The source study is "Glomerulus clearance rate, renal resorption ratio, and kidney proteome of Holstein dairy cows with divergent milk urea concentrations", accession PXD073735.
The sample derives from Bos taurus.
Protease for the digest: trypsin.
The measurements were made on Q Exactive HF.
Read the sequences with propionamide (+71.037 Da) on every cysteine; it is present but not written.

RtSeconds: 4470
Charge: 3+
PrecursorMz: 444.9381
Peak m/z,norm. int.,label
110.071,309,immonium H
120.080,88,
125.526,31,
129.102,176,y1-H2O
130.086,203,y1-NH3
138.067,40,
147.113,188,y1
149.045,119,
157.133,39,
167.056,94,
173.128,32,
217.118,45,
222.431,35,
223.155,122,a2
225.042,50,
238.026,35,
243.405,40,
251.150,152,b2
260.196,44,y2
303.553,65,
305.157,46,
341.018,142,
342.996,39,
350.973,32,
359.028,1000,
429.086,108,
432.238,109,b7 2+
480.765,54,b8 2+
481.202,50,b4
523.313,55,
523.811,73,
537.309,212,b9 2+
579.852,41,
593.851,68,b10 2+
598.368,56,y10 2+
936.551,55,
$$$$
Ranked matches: {"HLDDLLRPLLK": "99%"}
Mods: none; Chemical formula: C61H105N17O16; Monoisotopic mass: 1331.7925 Da; Precursor error: -0.0 ppm; Explained intensity: 43%; Backbone bonds with an ion: 7 of 10; Taxon: Bos taurus; Neutral mass: 1331.792 Da; Order not fixed by the main ion series: L5-R7